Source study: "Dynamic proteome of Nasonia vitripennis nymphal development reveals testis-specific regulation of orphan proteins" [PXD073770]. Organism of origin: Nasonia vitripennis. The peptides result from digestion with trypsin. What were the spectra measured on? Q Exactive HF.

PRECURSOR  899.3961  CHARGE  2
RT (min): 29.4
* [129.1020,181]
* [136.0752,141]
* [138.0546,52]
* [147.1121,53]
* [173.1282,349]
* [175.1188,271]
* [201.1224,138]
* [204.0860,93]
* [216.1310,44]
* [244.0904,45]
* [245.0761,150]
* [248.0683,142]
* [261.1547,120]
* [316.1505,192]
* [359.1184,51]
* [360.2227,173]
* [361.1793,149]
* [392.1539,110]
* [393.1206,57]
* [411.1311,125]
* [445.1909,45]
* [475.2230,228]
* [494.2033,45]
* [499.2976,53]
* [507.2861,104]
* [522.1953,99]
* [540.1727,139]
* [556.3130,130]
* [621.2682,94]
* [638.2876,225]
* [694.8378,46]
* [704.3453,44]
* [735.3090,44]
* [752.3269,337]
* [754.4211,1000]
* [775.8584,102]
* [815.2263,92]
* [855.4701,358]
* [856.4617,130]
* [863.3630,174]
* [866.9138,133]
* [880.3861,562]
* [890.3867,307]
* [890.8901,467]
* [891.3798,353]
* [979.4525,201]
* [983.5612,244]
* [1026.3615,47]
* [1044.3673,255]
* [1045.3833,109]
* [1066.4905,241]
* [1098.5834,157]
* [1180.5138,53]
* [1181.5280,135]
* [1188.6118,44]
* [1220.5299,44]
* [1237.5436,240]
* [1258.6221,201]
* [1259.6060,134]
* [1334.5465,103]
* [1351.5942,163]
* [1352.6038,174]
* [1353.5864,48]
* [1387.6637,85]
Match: C(cam)SYEC(cam)DKTPTGPLNR (confidence 99%)
Monoisotopic mass: 1796.7822 Da
Precursor mass error: -2.5 ppm
Bond coverage: 10 of 14
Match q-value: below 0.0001
Order not fixed by the main ion series: C1-S2, P9-T10, P12-N14
Fragment matches:
immonium Y	136.0752
y1	175.1188
b2	248.0683
b3-H2O	393.1206
b3	411.1311
y4	499.2976
b4	540.1727
y5	556.3130
y7	754.4211
y13++	775.8584
b6	815.2263
y8	855.4701
p-H2O++	890.3867
p-NH3++	890.8901
y9	983.5612
b8-H2O	1026.3615
b8	1044.3673
y10	1098.5834
y11	1258.6221
y12	1387.6637